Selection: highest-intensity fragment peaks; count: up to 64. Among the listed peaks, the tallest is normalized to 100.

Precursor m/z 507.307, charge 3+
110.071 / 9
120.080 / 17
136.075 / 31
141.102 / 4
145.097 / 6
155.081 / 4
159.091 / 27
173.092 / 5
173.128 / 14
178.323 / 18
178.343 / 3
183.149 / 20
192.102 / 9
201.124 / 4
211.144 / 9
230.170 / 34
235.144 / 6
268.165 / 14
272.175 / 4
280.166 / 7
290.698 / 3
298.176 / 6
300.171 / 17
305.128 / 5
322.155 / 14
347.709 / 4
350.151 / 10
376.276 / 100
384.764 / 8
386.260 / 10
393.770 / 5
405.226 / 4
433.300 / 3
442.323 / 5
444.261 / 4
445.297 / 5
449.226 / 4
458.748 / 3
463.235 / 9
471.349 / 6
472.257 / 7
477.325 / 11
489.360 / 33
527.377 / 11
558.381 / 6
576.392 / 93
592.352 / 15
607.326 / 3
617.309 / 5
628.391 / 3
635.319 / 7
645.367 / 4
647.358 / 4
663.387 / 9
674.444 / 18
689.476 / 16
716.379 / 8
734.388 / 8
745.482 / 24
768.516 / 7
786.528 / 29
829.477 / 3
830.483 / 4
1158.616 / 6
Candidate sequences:
  ATLWYVPLSLK(+229.16): confident
Modified residues: a TMT 6/10/11-plex tag on K11; Formula: C72[13C]4H119N14[15N]O17; Bonds covered: 8 of 10; Protein match: Cytosolic acyl coenzyme A thioester hydrolase (ACOT7, O00154)
Annotated peaks: 136.075 imm(Y), 145.097 a2, 155.081 b2-H2O, 159.091 imm(W), 173.092 b2, 173.128 int. LS-CO, 183.149 int. PL-CO, 201.124 int. LS, 211.144 int. PL, 230.170 tag ion, 268.165 b3-H2O, 272.175 int. LW-CO, 280.166 int. PLS-H2O, 298.176 int. PLS, 300.171 int. LW, 322.155 int. WY-CO, 350.151 int. WY, 376.276 y1, 384.764 y5-H2O++, 393.770 y5++, 444.261 a4, 463.235 int. LWY, 471.349 y2-H2O, 472.257 b4, 489.360 y2, 558.381 y3-H2O, 576.392 y3, 607.326 a5, 617.309 b5-H2O, 635.319 b5, 689.476 y4, 716.379 b6-H2O, 734.388 b6, 768.516 y5-H2O, 786.528 y5

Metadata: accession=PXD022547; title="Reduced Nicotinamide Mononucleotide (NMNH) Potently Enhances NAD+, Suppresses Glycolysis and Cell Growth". Taxonomy: Homo sapiens. Experimental condition: material: cultured cells. The protease here was trypsin. Fragmentation: HCD; instrument: Orbitrap Fusion Lumos.